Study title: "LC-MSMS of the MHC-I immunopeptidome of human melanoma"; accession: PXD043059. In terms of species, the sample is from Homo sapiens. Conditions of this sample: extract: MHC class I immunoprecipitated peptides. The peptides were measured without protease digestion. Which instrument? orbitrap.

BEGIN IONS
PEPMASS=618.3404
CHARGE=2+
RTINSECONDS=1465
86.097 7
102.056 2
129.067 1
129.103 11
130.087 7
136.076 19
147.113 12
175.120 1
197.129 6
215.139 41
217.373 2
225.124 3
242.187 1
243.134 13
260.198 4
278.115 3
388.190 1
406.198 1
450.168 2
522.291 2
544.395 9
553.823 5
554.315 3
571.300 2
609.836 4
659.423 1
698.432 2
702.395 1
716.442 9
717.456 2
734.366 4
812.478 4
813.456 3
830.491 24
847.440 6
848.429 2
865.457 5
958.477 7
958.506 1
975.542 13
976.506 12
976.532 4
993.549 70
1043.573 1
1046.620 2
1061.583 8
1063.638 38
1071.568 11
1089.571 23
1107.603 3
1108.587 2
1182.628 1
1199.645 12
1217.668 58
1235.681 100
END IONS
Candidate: EIYNGDRKIK
Posterior probability: 99%
Mods: none
Formula: C54H90N16O17
Monoisotopic mass: 1234.6670 Da
Error: -0.6 ppm
Matched intensity: 71%
Backbone bonds with an ion: 8 of 9
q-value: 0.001
Source protein: V-type proton ATPase subunit E 1 (ATP6V1E1, P36543)
Position in protein: 182-191
Organism: Homo sapiens
Fragment annotation:
| m/z | ion |
|---|---|
| 1235.68 | p |
| 993.55 | y(8) |
| 215.14 | a(2) |
| 830.49 | y(7) |
| 1089.57 | b(9) |
| 136.08 | immonium Y |
| 975.54 | y(8)-H2O |
| 243.13 | b(2) |
| 147.11 | y(1) |
| 1071.57 | b(9)-H2O |
| 129.10 | y(1)-H2O |
| 544.40 | y(4) |
| 716.44 | y(6) |
| 1061.58 | a(9) |
| 86.10 | immonium L/I |
| 958.48 | b(8)-H2O |
| 130.09 | y(1)-NH3 |
| 553.82 | y(9) 2+ |
| 609.84 | p-NH3 2+ |
| 812.48 | y(7)-H2O |
| 260.20 | y(2) |
| 976.53 | y(8)-NH3 |
| 813.46 | y(7)-NH3 |
| 225.12 | b(2)-H2O |
| 278.12 | internal YN |
| 698.43 | y(6)-H2O |
| 102.06 | a(1) |
| 388.19 | b(3)-H2O |
| 406.20 | b(3) |
| 659.42 | y(5) |
| 242.19 | y(2)-H2O |